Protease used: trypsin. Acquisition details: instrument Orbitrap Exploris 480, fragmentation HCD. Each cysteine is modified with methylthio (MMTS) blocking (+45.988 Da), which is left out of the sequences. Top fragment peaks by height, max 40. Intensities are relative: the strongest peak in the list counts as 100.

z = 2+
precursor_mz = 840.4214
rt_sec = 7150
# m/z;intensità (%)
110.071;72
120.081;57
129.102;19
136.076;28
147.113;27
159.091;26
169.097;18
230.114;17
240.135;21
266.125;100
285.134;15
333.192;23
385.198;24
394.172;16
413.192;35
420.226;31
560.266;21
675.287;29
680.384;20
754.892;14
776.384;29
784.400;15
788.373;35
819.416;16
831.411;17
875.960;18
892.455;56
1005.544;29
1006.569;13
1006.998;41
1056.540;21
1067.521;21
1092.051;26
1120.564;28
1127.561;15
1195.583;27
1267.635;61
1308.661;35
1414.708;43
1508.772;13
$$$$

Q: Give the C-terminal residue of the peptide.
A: Lysine (K).

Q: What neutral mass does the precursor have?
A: 1678.828 Da, calculated as (m/z − 1.00728) × 2.

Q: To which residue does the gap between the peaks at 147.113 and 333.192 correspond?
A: The spacing of 186.079 matches tryptophan (W), whose residue mass is 186.079.

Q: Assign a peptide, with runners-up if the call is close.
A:
1. AGHFFDLPDFLSWK, probability 0.99

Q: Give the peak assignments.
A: H immonium at 110.071; F immonium at 120.081; y1-H2O at 129.102; y1 at 147.113; W immonium at 159.091; b3 at 266.125; internal-HF at 285.134; y2 at 333.192; a4 at 385.198; b4 at 413.192; y3 at 420.226; b5 at 560.266; b6 at 675.287; y5 at 680.384; y12++ at 776.384; b7 at 788.373; parent-H2O++ at 831.411; y7 at 892.455; y8 at 1005.544; y9 at 1120.564; y10 at 1267.635; y11 at 1414.708

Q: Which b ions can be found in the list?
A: b3, b4, b5, b6 and b7.

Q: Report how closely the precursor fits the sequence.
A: Calc. m/z 840.4145, error +8.3 ppm.

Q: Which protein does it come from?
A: FGGY carbohydrate kinase domain-containing protein (Fggy, F1LSP9), residues 196 to 209.

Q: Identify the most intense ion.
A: The peak at m/z 266.125 comes from b3, that is, the first 3 residues (AGH), charge 1+.